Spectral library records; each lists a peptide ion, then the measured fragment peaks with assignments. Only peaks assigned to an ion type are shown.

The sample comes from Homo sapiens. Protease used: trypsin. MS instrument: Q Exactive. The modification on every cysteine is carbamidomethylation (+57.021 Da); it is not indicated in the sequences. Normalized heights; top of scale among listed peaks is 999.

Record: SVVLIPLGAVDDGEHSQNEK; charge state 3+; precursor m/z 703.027
129.102 181 y1-H2O
147.113 93 y1
159.113 561 a2
183.149 362 int(IP-CO)
185.165 113 int(VL-CO)
187.108 678 b2
211.144 226 int(IP)
213.160 381 int(VL)
268.165 225 b3-H2O
286.176 999 b3
339.202 254 int(PLGA)
371.265 111 a4
381.250 124 b4-H2O
399.260 521 b4
438.271 84 int(PLGAV)
553.297 85 int(PLGAVD)
605.288 116 y5
693.299 267 y13²⁺
742.341 94 y6
749.836 111 y14²⁺
789.357 100 y15-H2O²⁺
789.858 127 y15-NH3²⁺
798.368 964 y15²⁺
854.908 138 y16²⁺
928.408 128 y8
1043.435 113 y9
1158.461 202 y10
1257.532 131 y11
1385.598 126 y13
Reliability: 99%

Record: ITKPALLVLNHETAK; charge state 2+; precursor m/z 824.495
129.102 999 y1-H2O
147.113 31 y1
169.097 46 int(PA)
187.144 62 a2
212.140 54 int(TK-H2O)
215.139 68 b2
228.135 46 int(LN)
230.150 234 int(TK)
282.181 77 int(PAL)
319.199 40 y3
343.233 17 b3
395.265 53 int(PALL)
410.275 32 b8-NH3²⁺
448.240 18 y4
494.333 17 int(PALLV)
585.298 46 y5
624.408 14 b6
653.380 118 y12²⁺
699.338 53 y6
708.911 19 y13-NH3²⁺
717.430 86 y13²⁺
767.946 33 y14²⁺
812.429 83 y7
911.496 83 y8
1024.581 91 y9
1137.649 33 y10
1208.698 32 y11
1288.722 46 y12-NH3
1305.750 340 y12
Reliability: 99%

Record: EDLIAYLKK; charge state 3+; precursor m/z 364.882
102.055 168 a1
129.102 999 y1-H2O
130.087 168 y1-NH3
136.076 614 immonium Y
147.113 321 y1
157.134 242 int(IA-CO)
185.129 209 int(IA)
199.181 537 int(LI-CO)
201.123 278 int(DL-CO)
207.113 584 int(AY-CO)
227.066 205 b2-H2O
227.175 111 int(LI)
229.118 131 int(DL)
235.108 253 int(AY)
242.187 271 int(LK)
245.077 69 b2
257.197 71 y2-H2O
275.208 336 y2
276.181 123 y4²⁺
311.700 301 y5²⁺
340.151 69 b3-H2O
348.191 175 int(IAY)
368.242 140 y6²⁺
388.292 504 y3
551.355 523 y4
622.392 763 y5
735.476 113 y6
Reliability: 99%

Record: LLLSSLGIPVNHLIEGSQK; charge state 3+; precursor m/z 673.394
129.102 151 y1-H2O
147.113 90 y1
173.129 80 int(LS-CO)
199.181 999 a2
201.123 152 int(LS)
227.175 914 b2
258.145 139 y2-NH3
340.260 64 b3
345.178 199 y3-NH3
419.225 89 y4
548.267 95 y5
561.316 57 int(PVNHL)
611.333 680 y11²⁺
661.353 95 y6
696.386 125 y13²⁺
774.434 70 y7
796.442 75 y15²⁺
839.963 85 y16²⁺
896.504 79 y17²⁺
911.493 68 y8
1025.539 92 y9
1221.658 609 y11
Reliability: 99%

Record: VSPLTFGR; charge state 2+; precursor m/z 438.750
120.081 138 immonium F
157.097 53 int(SP-CO)
159.113 378 a2
175.119 344 y1
183.149 675 int(PL-CO)
185.091 70 int(SP)
187.107 278 b2
211.144 284 int(PL)
336.694 242 y6-H2O²⁺
345.700 548 y6²⁺
379.208 162 y3
480.256 999 y4
593.340 468 y5
690.392 605 y6
777.428 94 y7
Reliability: 99%